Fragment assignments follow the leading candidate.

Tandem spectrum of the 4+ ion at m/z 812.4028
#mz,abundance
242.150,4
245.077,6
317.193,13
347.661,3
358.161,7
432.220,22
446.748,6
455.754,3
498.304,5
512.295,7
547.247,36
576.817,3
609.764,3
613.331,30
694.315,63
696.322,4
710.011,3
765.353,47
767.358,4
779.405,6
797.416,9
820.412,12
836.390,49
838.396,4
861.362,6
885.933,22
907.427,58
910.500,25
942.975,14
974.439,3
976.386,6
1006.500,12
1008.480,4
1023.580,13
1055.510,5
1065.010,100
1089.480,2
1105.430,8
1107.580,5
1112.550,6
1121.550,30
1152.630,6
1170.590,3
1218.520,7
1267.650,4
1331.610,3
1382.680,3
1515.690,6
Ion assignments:
317.193: y3 +AAR
432.220: y4 +D
547.247: y5 +N(deam)
694.315: y6 +F
347.661: y6^2
765.353: y7 +A
836.390: y8 +A
907.427: y9 +A
1006.500: y10 +V
498.304: b4
613.331: b5 +D
797.416: b7 +PS
910.500: b8 +L
455.754: b8^2
1023.580: b9 +L
512.295: b9^2
1152.630: b10 +E
576.817: b10^2
1267.650: b11 +D
1382.680: b12 +D
820.412: b14^2 +KE
885.933: b15^2 +M
710.011: b18^3 +LED
1170.590: b20^2 +LV
779.405: b7-H2O
446.748: b8-H2O^2
1055.510: b18-H2O^2
242.150: internal VAA
245.077: internal ED
358.161: internal EID
Peptide call: RVEIDPSLLEDDKEMLEDLVAAAFN(deam)DAAR
Conf.: 99%
Lower-ranked matches: none close
Modifications: deamidation on N25; Precursor mass error: +1.8 ppm; Explained intensity: 69%; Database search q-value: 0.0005; Neutral mass: 3245.582 Da; Stretches of unproven order: R1-I4, P6-S7, K13-E14, L16-D18, A27-R29

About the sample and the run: The proteins were cleaved with trypsin. Data acquired on Q Exactive.